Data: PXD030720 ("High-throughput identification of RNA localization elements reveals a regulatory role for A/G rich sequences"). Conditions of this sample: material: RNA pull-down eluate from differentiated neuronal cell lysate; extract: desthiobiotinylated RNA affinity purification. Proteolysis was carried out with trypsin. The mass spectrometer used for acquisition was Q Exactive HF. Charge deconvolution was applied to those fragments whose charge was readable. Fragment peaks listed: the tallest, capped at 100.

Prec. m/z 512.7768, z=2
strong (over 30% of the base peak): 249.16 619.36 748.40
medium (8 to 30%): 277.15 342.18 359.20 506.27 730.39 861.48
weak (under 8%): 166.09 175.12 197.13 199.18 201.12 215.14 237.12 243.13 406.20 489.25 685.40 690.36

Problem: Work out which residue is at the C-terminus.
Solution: That is arginine (R).

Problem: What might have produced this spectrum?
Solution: YIEIFPSR
Posterior probability: 99%
Alternative assignments: none

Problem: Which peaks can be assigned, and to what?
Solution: y1+ at 175.12, int(IE-CO) at 215.14, int(IE) at 243.13, a2+ at 249.16, b2+ at 277.15, y3-NH3+ at 342.18, y3+ at 359.20, b3+ at 406.20, y4-NH3+ at 489.25, y4+ at 506.27, y5+ at 619.36, y6-H2O+ at 730.39, y6+ at 748.40, y7+ at 861.48